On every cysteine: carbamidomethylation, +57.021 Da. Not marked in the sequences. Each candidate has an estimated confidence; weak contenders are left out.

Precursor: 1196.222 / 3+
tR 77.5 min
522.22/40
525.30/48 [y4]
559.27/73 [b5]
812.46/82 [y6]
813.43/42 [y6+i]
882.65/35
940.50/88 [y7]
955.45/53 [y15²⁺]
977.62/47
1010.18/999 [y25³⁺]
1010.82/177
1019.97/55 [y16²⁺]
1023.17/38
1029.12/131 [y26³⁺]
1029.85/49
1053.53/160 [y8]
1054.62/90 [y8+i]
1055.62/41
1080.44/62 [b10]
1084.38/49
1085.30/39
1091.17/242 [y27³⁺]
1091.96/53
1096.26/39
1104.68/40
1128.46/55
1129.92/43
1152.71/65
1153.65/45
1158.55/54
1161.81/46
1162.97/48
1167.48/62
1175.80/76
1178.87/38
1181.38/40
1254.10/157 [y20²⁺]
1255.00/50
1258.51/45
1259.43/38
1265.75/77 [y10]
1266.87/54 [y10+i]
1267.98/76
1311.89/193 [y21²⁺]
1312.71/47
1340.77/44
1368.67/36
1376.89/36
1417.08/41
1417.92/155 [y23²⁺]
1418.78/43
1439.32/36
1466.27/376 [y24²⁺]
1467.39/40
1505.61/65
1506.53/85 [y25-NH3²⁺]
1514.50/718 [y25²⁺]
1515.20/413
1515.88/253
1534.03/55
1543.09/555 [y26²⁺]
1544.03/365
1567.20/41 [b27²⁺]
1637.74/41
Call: SLDWGPPPDDIPEEERDN(deam)EELVLQTWAFCK, probability 0.85
PTMs: deamidation on N18
Monoisotopic mass: 3585.6246 Da
Explained intensity: 61%
Bonds covered: 15 of 29
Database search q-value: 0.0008
Protein's organism: Trypanosoma brucei
Measured neutral mass: 3585.644 Da
Residues whose order the peaks leave open: S1-D3, P8-D9, I11-E14, R16-E20, L21-V22, T25-W26, F28-K30

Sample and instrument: Organism: Trypanosoma brucei brucei TREU927. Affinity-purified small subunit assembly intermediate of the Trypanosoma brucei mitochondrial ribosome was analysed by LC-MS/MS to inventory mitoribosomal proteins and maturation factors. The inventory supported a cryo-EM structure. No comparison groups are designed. Conditions of this sample: strain: TREU927; material: affinity-purified mitoribosomal small subunit assembly intermediate. Protease used: trypsin. These spectra were measured on LTQ Orbitrap Elite. Low-resolution MS/MS; allow 0.5 m/z on fragment masses.